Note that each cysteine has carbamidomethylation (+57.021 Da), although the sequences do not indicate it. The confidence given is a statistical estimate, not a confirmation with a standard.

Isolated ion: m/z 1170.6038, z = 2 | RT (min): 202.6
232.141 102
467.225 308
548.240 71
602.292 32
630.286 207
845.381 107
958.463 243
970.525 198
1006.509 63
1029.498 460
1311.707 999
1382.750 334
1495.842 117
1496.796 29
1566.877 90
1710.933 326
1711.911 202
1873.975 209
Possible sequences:
- TEVHYGSALAPMLPILVSNDGR - 90%
PTMs: none | Formula: C103H166N28O32S | Theoretical neutral mass: 2339.1944 Da | Matched intensity: 93% | Bond coverage: 9 of 21 | Protein match: Outer-membrane porin E (oprE, Q88R99) | Residues: 125-146 | Taxon: Pseudomonas putida | Observed mass: 2339.193 Da | Order not fixed by the main ion series: T1-H4, G6-S7, P11-L13, P14-V17, S18-D20, G21-R22
Ions assigned: 232.141 y2, 467.225 b4, 548.240 y5, 602.292 a5, 630.286 b5, 845.381 b8, 958.463 b9, 970.525 y9, 1029.498 b10, 1311.707 y12, 1382.750 y13, 1495.842 y14, 1566.877 y15, 1710.933 y17, 1873.975 y18

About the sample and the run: This one is from Pseudomonas putida KT2440. Conditions of this sample: strain: PaW85 (KT2440 isogenic); material: whole cells; genotype: truA deletion; medium: M9 glucose + casamino acids; time: mid-log phase. The peptides come from proteins digested with trypsin. Measured on LTQ Orbitrap XL.